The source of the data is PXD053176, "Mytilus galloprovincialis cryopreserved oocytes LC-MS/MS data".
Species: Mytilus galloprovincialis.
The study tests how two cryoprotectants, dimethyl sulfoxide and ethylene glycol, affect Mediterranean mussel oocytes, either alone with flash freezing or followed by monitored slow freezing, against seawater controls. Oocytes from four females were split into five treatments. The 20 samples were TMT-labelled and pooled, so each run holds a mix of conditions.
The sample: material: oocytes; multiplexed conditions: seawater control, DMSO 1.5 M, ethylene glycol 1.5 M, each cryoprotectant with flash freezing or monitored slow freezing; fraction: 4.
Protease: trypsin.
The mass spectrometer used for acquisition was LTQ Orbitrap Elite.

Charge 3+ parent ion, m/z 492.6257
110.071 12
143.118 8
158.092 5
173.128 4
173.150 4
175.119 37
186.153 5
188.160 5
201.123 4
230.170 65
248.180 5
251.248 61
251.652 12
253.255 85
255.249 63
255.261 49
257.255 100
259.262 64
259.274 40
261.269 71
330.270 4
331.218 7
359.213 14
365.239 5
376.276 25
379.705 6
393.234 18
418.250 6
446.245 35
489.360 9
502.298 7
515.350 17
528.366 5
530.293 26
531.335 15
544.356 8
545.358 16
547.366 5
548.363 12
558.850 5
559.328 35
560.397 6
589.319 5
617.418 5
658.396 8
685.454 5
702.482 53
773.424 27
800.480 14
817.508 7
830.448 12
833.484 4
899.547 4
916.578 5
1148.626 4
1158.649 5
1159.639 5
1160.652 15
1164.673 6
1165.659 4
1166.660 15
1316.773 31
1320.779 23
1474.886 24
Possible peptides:
1. (+229.16)-YHIDTGAIK(+229.16) [0.90]
Chemical formula: C62[13C]8H112N14[15N]2O18
Calculated mass: 1474.8550 Da
Explained intensity: 14%
From protein: Actin-like protein 6B (MGAL_10B069626, A0A8B6DXA6)
Residues: 67-75
Order not fixed by the main ion series: I3-D4
What each peak is:
110.071,Imm-H
230.170,cleaved tag
365.239,a1+
376.276,y1+
379.705,b4++
393.234,b1+
489.360,y2+
502.298,a2+
530.293,b2+
560.397,y3+
617.418,y4+